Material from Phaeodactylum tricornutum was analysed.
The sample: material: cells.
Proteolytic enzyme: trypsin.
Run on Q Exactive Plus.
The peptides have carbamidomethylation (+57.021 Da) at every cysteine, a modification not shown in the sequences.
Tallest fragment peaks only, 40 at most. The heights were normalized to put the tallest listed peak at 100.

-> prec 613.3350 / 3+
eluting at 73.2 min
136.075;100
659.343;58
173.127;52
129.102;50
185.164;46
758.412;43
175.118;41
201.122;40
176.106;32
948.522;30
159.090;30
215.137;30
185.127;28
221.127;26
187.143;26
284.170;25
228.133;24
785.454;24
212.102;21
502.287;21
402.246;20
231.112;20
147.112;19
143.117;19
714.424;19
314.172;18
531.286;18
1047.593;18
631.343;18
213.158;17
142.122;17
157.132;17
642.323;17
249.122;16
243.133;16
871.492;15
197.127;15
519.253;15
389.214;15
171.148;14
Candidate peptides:
- FTVTDVQVYAGFLLHK (90%)
Modifications: none; Theoretical neutral mass: 1836.9774 Da; Mass error: +3.1 ppm; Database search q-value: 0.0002; Protein: Alanine--tRNA ligase (PHATRDRAFT_15186, B7G7J0); Position in protein: 564-579; Species: Phaeodactylum tricornutum; Observed mass: 1836.983 Da; Order taken from the database: F1-T2, V3-Q7, G11-L14
Ions assigned:
136.075;100 Y immonium
659.343;58 none
173.127;52 none
129.102;50 y1-H2O
185.164;46 none
758.412;43 none
175.118;41 none
201.122;40 none
176.106;32 none
948.522;30 y8
159.090;30 none
215.137;30 none
185.127;28 none
221.127;26 a2
187.143;26 none
284.170;25 y2
228.133;24 none
785.454;24 y7
212.102;21 none
502.287;21 none
402.246;20 none
231.112;20 b2-H2O
147.112;19 y1
143.117;19 none
714.424;19 y6
314.172;18 none
531.286;18 none
1047.593;18 y9
631.343;18 none
213.158;17 none
142.122;17 none
157.132;17 none
642.323;17 none
249.122;16 b2
243.133;16 none
871.492;15 none
197.127;15 none
519.253;15 none
389.214;15 internal AGFL
171.148;14 none